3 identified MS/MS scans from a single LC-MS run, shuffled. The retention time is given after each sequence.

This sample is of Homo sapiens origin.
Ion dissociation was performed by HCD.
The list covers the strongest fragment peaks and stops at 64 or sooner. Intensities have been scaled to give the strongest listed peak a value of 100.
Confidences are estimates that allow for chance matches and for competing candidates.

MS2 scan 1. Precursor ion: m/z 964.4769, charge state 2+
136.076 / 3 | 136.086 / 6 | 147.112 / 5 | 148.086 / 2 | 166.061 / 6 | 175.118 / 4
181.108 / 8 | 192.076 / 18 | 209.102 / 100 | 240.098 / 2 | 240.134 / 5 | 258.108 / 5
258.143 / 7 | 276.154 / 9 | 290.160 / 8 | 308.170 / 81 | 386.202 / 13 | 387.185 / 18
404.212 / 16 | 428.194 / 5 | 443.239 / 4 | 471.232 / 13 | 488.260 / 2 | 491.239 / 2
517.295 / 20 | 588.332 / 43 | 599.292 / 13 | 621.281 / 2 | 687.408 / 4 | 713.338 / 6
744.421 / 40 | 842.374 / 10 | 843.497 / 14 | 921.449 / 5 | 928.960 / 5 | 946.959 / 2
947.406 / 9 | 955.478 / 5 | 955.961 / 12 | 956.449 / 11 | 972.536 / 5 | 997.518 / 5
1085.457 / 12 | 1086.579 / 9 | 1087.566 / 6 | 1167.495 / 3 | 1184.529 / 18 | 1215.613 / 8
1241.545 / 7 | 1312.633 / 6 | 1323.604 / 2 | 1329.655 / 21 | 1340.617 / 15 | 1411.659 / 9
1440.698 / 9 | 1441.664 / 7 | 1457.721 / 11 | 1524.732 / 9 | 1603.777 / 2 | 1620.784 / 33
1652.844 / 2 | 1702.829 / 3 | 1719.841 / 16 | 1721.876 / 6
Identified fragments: 147.11 = y1+ +K; 276.15 = y2+ +E; 404.21 = y3+ +Q; 517.30 = y4+ +I; 588.33 = y5+ +A; 687.41 = y6+ +V; 744.42 = y7+ +G; 843.50 = y8+ +V; 972.54 = y9+ +E; 1086.58 = y10+ +N; 1215.61 = y11+ +E; 1329.66 = y12+ +N; 1457.72 = y13+ +Q; 1620.78 = y14+ +Y; 1719.84 = y15+ +V; 928.96 = y16++ +H; 209.10 = b2+ +AH; 308.17 = b3+ +V; 471.23 = b4+ +Y; 599.29 = b5+ +Q; 713.34 = b6+ +N; 842.37 = b7+ +E; 1085.46 = b9+ +NE; 1184.53 = b10+ +V; 1241.55 = b11+ +G; 621.28 = b11++; 1340.62 = b12+ +V; 1411.66 = b13+ +A; 1524.73 = b14+ +I; 258.14 = y2-H2O+; 386.20 = y3-H2O+; 387.19 = y3-NH3+; 1312.63 = y12-NH3+; 1440.70 = y13-NH3+; 1603.78 = y14-NH3+; 1702.83 = y15-NH3+; 290.16 = b3-H2O+; 1167.50 = b10-NH3+; 1323.60 = b12-NH3+; 181.11 = a2+; 443.24 = a4+; 955.48 = precursor-H2O++; 955.96 = precursor-NH3++; 240.10 = int(QE-H2O); 258.11 = int(QE); 136.08 = immonium Y
Shortlist:
  AHVYQNENEVGVAIQEK	almost certain, 99%
RT (min): 101.0

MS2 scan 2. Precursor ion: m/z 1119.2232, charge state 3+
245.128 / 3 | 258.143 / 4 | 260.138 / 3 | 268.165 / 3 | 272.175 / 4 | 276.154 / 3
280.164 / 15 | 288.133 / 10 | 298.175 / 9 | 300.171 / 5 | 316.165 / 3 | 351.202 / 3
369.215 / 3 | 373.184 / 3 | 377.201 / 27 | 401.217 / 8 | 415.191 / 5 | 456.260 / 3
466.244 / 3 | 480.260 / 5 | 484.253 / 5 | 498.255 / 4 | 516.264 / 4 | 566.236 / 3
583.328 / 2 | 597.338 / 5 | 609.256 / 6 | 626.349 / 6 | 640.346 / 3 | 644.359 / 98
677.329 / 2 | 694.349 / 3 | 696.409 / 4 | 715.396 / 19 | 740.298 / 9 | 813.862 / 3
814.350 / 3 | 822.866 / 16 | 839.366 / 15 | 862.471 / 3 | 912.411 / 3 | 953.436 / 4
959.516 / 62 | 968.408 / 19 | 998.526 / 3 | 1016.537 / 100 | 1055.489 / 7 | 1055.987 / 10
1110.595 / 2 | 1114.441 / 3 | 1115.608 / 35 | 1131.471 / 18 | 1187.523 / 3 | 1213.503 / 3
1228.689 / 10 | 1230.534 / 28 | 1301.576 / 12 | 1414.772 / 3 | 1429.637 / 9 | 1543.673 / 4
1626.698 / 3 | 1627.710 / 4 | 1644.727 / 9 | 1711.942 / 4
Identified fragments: 276.15 = y2+ +EK; 377.20 = y3+ +T; 644.36 = y6+ +PGI; 715.40 = y7+ +A; 862.47 = y8+ +F; 959.52 = y9+ +P; 480.26 = y9++; 1016.54 = y10+ +G; 1115.61 = y11+ +V; 1228.69 = y12+ +L; 1414.77 = y13+ +W; 1711.94 = y16+ +PVT; 609.26 = b5+; 740.30 = b6+ +M; 839.37 = b7+ +V; 968.41 = b8+ +E; 1131.47 = b9+ +Y; 566.24 = b9++; 1230.53 = b10+ +V; 1301.58 = b11+ +A; 1429.64 = b12+ +Q; 1543.67 = b13+ +N; 1644.73 = b14+ +T; 822.87 = b14++; 258.14 = y2-H2O+; 626.35 = y6-H2O+; 998.53 = y10-H2O+; 1626.70 = b14-H2O+; 1627.71 = b14-NH3+; 813.86 = b14-H2O++; 814.35 = b14-NH3++; 912.41 = b16-NH3++; 1055.49 = b18-H2O++; 1055.99 = b18-NH3++; 245.13 = int(PF); 260.14 = int(TW-CO); 268.17 = int(PGI); 272.18 = int(WL-CO); 280.16 = int(TPV-H2O); 288.13 = int(TW); 298.18 = int(TPV); 300.17 = int(WL); 316.17 = int(PFA); 369.22 = int(PGIT); 373.18 = int(GPFA); 401.22 = int(TWL); 415.19 = int(AQNT); 456.26 = int(WLVG); 484.25 = int(PVTW); 498.26 = int(PGITE); 597.34 = int(PVTWL); 696.41 = int(PVTWLV)
Shortlist:
  [Carbamyl]-EALDHMVEYVAQNTPVTWLVGPFAPGITEK	almost certain, 99%
RT (min): 230.6

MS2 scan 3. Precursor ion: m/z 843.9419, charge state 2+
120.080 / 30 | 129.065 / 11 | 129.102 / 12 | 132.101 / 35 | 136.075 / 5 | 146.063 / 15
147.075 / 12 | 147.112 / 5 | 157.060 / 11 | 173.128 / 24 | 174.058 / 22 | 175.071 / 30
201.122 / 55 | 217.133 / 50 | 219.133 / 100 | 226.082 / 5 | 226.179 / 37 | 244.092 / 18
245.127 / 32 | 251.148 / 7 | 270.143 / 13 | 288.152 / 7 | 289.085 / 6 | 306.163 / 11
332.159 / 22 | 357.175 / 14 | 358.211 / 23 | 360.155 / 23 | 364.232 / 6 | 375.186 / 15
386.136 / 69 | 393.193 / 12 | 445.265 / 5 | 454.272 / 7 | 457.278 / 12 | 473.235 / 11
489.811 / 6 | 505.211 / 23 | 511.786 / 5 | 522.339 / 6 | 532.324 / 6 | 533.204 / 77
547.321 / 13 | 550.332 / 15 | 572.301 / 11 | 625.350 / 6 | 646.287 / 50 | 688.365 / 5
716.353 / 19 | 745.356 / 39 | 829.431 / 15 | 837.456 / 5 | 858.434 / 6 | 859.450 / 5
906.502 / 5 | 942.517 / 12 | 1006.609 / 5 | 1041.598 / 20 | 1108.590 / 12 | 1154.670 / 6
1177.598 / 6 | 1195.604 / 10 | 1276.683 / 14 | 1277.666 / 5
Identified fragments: 132.10 = y1+ +L; 219.13 = y2+ +S; 306.16 = y3+ +S; 393.19 = y4+ +S; 716.35 = y7+ +HSV; 829.43 = y8+ +L; 942.52 = y9+ +L; 1041.60 = y10+ +V; 1154.67 = y11+ +L; 174.06 = b1+ +[Acetyl]-M; 289.09 = b2+ +D; 386.14 = b3+ +P; 533.20 = b4+ +F; 646.29 = b5+ +L; 745.36 = b6+ +V; 858.43 = b7+ +L; 1108.59 = b9+ +LH; 1195.60 = b10+ +S; 201.12 = y2-H2O+; 288.15 = y3-H2O+; 375.19 = y4-H2O+; 1177.60 = b10-H2O+; 1276.68 = b11-H2O+; 146.06 = a1+; 505.21 = a4+; 147.08 = int(SS-CO); 157.06 = int(SS-H2O); 175.07 = int(SS); 217.13 = int(PF-CO); 245.13 = int(PF); 251.15 = int(LH); 358.21 = int(PFL); 360.16 = int(DPF); 364.23 = int(LLH); 457.28 = int(PFLV); 473.24 = int(DPFL); 120.08 = immonium F
Shortlist:
  [Acetyl]-MDPFLVLLHSVSSSL	almost certain, 99%
RT (min): 232.6